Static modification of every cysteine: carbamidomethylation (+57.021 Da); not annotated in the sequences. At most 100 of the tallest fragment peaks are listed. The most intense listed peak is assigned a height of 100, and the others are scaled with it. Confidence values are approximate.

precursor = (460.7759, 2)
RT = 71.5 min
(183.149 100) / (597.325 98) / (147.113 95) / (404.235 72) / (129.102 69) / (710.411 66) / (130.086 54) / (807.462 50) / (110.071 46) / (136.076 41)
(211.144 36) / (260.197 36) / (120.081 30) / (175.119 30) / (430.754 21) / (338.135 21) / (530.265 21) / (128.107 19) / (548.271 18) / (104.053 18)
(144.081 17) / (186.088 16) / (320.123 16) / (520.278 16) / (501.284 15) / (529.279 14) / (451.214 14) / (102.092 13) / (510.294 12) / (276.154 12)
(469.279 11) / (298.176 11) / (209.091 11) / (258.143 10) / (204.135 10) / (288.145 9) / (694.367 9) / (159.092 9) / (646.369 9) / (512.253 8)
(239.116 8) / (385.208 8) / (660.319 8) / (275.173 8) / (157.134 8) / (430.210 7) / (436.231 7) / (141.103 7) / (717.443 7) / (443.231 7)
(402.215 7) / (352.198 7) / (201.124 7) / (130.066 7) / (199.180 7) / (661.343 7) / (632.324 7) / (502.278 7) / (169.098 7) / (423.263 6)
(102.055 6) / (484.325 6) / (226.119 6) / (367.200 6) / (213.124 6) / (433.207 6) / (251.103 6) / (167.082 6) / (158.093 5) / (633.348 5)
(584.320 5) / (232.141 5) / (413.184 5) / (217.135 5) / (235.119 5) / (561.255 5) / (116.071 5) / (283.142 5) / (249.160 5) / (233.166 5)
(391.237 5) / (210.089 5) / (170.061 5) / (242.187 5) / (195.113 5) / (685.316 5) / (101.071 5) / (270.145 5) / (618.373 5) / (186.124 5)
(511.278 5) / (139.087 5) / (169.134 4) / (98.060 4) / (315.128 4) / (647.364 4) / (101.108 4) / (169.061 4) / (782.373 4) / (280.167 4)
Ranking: {"IPISSYIK": 0.99}
PTMs: none
Precursor mass error: -0.7 ppm
Share of listed intensity explained: 55%
Taxon: Bombyx mori
Measured neutral mass: 919.537 Da
Fragment ions: 101.108: immonium K, 129.102: y1-H2O, 130.086: y1-NH3, 136.076: immonium Y, 147.113: y1, 183.149: a2, 201.124: internal IS, 211.144: b2, 242.187: y2-H2O, 251.103: internal SY, 260.197: y2, 280.167: internal PIS-H2O, 298.176: internal PIS, 320.123: internal SSY-H2O, 338.135: internal SSY, 385.208: internal PISS, 404.235: y7²⁺, 423.263: y3, 510.294: y4, 548.271: internal PISSY, 597.325: y5, 710.411: y6, 807.462: y7

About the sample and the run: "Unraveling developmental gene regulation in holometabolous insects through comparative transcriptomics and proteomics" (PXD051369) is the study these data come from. Sample source (organism): Bombyx mori. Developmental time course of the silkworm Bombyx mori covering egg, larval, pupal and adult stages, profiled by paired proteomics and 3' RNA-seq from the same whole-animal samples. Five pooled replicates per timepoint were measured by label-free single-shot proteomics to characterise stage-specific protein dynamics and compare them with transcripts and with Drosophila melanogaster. Sample conditions: material: whole animal; time: egg, freshly laid (white); stage: egg. Peptides were produced with trypsin as the protease. Acquisition: HCD on Orbitrap Exploris 480.